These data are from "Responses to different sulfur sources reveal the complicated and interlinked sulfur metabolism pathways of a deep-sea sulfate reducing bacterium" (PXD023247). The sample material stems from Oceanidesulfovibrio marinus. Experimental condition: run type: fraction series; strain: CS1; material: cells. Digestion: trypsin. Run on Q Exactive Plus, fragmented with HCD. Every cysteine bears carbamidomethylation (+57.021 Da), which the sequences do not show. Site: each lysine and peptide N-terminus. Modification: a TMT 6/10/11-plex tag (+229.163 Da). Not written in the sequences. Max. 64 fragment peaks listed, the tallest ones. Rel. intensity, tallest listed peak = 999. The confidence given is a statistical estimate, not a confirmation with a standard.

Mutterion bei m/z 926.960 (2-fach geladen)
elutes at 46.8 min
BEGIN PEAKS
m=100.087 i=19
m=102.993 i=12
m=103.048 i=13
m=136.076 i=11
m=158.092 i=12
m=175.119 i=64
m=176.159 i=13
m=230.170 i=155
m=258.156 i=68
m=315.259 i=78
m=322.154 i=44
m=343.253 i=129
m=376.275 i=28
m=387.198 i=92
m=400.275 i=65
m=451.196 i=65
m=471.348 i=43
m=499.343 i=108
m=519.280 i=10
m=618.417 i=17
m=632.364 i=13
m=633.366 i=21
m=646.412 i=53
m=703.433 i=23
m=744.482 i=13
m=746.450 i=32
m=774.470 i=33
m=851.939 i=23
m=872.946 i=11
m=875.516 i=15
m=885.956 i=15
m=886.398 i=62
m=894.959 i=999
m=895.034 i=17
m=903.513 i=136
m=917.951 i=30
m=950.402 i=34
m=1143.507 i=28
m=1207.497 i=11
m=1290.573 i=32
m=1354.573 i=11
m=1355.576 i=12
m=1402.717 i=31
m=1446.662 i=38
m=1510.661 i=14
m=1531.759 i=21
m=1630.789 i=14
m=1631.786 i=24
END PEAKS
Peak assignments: 894.959 (p-CH4SO++); 230.170 (intact tag); 903.513 (b7); 343.253 (b1); 499.343 (b3); 387.198 (y3-CH4SO); 315.259 (a1); 258.156 (y2-CH4SO); 451.196 (y3); 400.275 (b2); 175.119 (y1); 886.398 (y7-CH4SO); 646.412 (b4); 322.154 (y2); 471.348 (a3); 1446.662 (y13-CH4SO); 950.402 (y7); 774.470 (b6); 1290.573 (y11-CH4SO); 1402.717 (b11); 917.951 (p-H2O++); 1143.507 (y10-CH4SO); 703.433 (b5); 1531.759 (b12); 618.417 (a4); 875.516 (a7); 1510.661 (y13); 158.092 (y1-NH3); 1355.576 (y11 13C); 1207.497 (y10); 1354.573 (y11)
Peptide: IGVFGAEPWTDEM[+15.9949]R (very high)
Modified residues: oxidation on M13
Formula: C80[13C]4H126N19[15N]O25S
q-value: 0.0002
Order not shown by the fragments: P8-D11